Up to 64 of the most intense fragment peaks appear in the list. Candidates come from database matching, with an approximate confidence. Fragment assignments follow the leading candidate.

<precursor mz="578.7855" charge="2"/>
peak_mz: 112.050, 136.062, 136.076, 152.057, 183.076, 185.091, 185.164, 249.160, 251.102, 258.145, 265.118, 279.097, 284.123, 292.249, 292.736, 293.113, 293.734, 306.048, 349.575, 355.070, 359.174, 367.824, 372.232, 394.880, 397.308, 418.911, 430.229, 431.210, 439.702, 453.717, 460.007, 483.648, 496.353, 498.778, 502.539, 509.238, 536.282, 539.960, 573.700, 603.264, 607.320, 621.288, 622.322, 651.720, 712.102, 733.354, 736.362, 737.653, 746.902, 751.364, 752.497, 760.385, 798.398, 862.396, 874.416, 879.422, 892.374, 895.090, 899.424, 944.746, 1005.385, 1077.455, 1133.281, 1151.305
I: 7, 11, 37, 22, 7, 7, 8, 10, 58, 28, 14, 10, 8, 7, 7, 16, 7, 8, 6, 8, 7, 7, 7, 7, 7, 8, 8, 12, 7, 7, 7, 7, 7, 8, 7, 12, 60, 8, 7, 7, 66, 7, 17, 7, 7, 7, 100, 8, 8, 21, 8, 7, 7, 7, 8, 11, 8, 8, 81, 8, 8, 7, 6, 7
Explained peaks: 536.282 y4 | 607.320 y5 | 736.362 y6 | 899.424 y7 | 258.145 b3 | 621.288 b6 | 265.118 int TY | 293.113 int YE | 136.076 Imm-Y
Putative peptide: SGLYEAPTYR, probability 90%
Elemental formula: C52H77N13O17
Share of listed intensity explained: 45%
Backbone bonds with an ion: 4 of 9
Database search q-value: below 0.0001
From protein: AAA+ ATPase domain-containing protein (CHLRE_11g476050v5, A0A2K3D8D3)
Organism: Chlamydomonas reinhardtii
Precursor neutral mass: 1155.556 Da

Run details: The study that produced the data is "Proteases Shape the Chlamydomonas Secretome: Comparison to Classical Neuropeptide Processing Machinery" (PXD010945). The sample was sourced from Chlamydomonas reinhardtii. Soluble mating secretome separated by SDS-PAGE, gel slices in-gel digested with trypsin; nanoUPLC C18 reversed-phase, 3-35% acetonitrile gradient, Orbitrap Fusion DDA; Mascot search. Sample details: material: soluble secretome of mating gametes; extract: SDS-PAGE gel slice, tryptic digest. Protease used: trypsin. MS instrument: Orbitrap Fusion.